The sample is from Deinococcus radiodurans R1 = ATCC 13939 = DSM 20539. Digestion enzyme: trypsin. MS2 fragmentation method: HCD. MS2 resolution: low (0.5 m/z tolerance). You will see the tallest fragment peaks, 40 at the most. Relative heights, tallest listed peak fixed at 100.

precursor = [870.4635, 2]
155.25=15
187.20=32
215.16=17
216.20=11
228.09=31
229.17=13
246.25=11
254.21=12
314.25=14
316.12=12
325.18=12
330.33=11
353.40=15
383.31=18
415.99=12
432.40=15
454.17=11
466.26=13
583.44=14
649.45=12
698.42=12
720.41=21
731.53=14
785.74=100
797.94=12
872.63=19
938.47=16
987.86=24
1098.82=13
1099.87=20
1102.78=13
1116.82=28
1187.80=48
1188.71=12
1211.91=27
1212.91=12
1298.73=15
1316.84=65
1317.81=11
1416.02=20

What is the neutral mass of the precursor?
1738.912 Da; that is (m/z − 1.00728) times 2.

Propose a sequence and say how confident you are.
#1 GLPGVEAEDSALELLAR - almost certain

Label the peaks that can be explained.
246.25,y(2)+
785.74,y(7)+
872.63,y(8)+
987.86,y(9)+
1098.82,y(10)-H2O+
1116.82,y(10)+
1187.80,y(11)+
1188.71,y(11)+ isotope
1316.84,y(12)+
1317.81,y(12)+ isotope
1416.02,y(13)+

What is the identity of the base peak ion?
The ion y(7)+ gives the peak at m/z 785.74; it corresponds to the last 7 residues (ALELLAR), charge 1+.